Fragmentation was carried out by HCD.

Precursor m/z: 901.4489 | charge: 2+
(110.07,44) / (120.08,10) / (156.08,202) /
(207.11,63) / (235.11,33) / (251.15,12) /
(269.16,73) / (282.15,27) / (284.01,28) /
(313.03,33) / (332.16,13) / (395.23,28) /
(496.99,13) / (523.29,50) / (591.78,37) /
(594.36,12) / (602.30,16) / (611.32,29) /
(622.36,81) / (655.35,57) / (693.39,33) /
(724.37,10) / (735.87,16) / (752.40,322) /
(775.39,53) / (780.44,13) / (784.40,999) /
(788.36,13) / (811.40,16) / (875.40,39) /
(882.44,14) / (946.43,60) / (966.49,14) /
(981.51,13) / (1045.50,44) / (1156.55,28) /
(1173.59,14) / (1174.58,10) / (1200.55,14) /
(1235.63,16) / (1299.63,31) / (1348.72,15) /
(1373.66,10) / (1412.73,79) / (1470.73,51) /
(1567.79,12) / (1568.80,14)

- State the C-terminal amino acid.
  It is histidine (H).

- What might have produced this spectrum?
  SFPPSLQVASGESM[Oxidation]VLH (0.99)

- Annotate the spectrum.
  110.07	imm H
120.08	imm F
156.08	y1
207.11	a2
235.11	b2
251.15	y2-H2O
269.16	y2
282.15	internal PPS
332.16	b3
395.23	internal PPSL
602.30	y5
611.32	b6-H2O
622.36	internal PPSLQV
735.87	y14²⁺
752.40	y15-CH4SO²⁺
775.39	y15-H2O²⁺
784.40	y15²⁺
788.36	y7
811.40	y8-CH4SO
875.40	y8
882.44	y9-CH4SO
946.43	y9
981.51	y10-CH4SO
1045.50	y10
1156.55	y11-NH3
1470.73	y14
1567.79	y15
1568.80	y15 13C

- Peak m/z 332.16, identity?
  m/z 332.16, ion b3, the first 3 residues (SFP), charge 1+.

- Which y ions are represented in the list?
  y1, y2, y5, y7, y8, y9, y10, y14 and y15.

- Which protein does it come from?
  Leucine-rich repeat neuronal protein 2 (LRRN2, O75325), residues 428 to 444.